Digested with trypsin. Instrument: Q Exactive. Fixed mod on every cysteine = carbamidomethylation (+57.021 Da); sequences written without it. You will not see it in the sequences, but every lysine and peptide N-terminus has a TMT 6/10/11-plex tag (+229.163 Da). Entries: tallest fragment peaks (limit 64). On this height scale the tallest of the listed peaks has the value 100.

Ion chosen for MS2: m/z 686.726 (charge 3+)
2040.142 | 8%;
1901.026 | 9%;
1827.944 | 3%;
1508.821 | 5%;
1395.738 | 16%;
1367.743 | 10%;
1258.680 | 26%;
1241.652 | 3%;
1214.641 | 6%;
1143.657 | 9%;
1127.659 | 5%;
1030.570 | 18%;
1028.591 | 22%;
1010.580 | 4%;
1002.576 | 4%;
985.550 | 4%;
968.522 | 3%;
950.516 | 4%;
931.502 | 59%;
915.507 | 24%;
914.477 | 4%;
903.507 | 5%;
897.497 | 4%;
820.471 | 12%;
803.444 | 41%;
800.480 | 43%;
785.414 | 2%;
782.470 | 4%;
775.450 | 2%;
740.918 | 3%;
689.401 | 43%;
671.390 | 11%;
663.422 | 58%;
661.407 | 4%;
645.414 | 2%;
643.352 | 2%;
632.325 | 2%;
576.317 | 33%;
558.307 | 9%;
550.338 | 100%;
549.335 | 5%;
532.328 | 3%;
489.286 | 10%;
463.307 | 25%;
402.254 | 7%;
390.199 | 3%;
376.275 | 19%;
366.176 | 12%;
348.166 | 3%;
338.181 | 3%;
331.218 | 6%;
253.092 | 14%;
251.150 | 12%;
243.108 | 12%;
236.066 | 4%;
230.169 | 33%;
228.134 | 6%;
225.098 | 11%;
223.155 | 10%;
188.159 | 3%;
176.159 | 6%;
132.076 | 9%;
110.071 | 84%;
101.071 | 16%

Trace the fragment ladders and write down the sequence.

Precursor m/z 686.726, charge 3+, neutral mass 2057.156 Da.

We read the y series from the C-terminus, starting from water plus a proton (19.018):
y1 376.275: +357.257 = K(+229.16)
y2 463.307: +87.032 = S
y3 550.338: +87.031 = S
y4 663.422: +113.084 = L/I
y5 800.480: +137.058 = H
y6 915.507: +115.027 = D
y7 1028.591: +113.084 = L/I
y8 1127.659: +99.068 = V
Final y -> MH+: 930.50 = a gap, left open

b series from the N-terminal end, starting value H+ (1.007):
b1 331.218: +330.211 = T with the terminal +229.16
b2 402.254: +71.036 = A
b3 489.286: +87.032 = S
b4 576.317: +87.031 = S
b5 689.401: +113.084 = L/I
b6 803.444: +114.043 = N
b7 931.502: +128.058 = Q
b8 1030.570: +99.068 = V
b9 1143.657: +113.087 = L/I
b10 1258.680: +115.023 = D
b11 1395.738: +137.058 = H
b12 1508.821: +113.083 = L/I
From the last b ion up to MH+ less water: 531.33 = a gap, left open

The peptide TASSLNQVLDHLSSK is the match, with a theoretical mass of 2057.152 Da. The ladders do not distinguish L from I.

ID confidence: 99%
Marked peaks: 101.071 = Q immonium; 110.071 = H immonium; 223.155 = y2-H2O++; 225.098 = internal DH-CO; 228.134 = internal LN; 230.169 = tag ion; 243.108 = internal NQ; 251.150 = internal HL; 253.092 = internal DH; 331.218 = b1; 338.181 = internal HLS; 366.176 = internal LDH; 376.275 = y1; 402.254 = b2; 463.307 = y2; 489.286 = b3; 532.328 = y3-H2O; 550.338 = y3; 558.307 = b4-H2O; 576.317 = b4; 645.414 = y4-H2O; 661.407 = a5; 663.422 = y4; 671.390 = b5-H2O; 689.401 = b5; 775.450 = a6; 782.470 = y5-H2O; 800.480 = y5; 803.444 = b6; 897.497 = y6-H2O; 903.507 = a7; 914.477 = b7-NH3; 915.507 = y6; 931.502 = b7; 1002.576 = a8; 1010.580 = y7-H2O; 1028.591 = y7; 1030.570 = b8; 1127.659 = y8; 1143.657 = b9; 1241.652 = b10-NH3; 1258.680 = b10; 1367.743 = a11; 1395.738 = b11; 1508.821 = b12